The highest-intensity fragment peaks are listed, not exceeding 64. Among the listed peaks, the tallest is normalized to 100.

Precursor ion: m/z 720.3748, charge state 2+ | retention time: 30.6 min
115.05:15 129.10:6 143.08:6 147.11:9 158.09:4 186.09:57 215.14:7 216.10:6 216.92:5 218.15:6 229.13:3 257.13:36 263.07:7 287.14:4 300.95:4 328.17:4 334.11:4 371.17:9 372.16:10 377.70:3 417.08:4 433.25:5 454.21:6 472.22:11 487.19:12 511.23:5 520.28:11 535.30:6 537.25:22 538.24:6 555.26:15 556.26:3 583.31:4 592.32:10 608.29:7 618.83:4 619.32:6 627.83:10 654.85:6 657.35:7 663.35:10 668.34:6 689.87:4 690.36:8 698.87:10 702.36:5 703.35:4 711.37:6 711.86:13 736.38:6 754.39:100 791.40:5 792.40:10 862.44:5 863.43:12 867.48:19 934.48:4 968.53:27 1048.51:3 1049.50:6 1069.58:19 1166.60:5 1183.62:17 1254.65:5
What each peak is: 147.11 = y1 +K; 218.15 = y2 +A; 433.25 = y5 +SGA; 520.28 = y6 +S; 657.35 = y7 +H; 754.39 = y8 +P; 377.70 = y8++; 867.48 = y9 +L; 968.53 = y10 +T; 1069.58 = y11 +T; 535.30 = y11++; 1183.62 = y12 +N; 592.32 = y12++; 1254.65 = y13 +A; 627.83 = y13++; 663.35 = y14++ +A; 115.05 = b1 +[Carbamyl]-A; 186.09 = b2 +A; 257.13 = b3 +A; 371.17 = b4 +N; 472.22 = b5 +T; 129.10 = y1-H2O; 736.38 = y8-H2O; 1166.60 = y12-NH3; 583.31 = y12-H2O++; 618.83 = y13-H2O++; 619.32 = y13-NH3++; 654.85 = y14-NH3++; 454.21 = b5-H2O; 555.26 = b6-H2O; 668.34 = b7-H2O; 158.09 = a2; 229.13 = a3; 711.37 = precursor-H2O++; 711.86 = precursor-NH3++; 143.08 = internal AA; 215.14 = internal TL; 216.10 = internal NT; 287.14 = internal ANT; 537.25 = internal PHSSGA
Proposed sequence: [Carbamyl]-AAANTTLPHSSGAAK (confidence 90%)
Elemental formula: C59H98N20O22
Monoisotopic mass: 1438.7165 Da
Precursor error: +12.9 ppm
Cleavages seen: 12 of 14
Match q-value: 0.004
Precursor neutral mass: 1438.735 Da
Order taken from the database: S11-A13

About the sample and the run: Recorded for this sample: material: bacterial cells; medium: meat simulation medium; time: exponential growth phase. The digestion used trypsin. Fragment spectra were generated by HCD and measured on Q Exactive HF-X.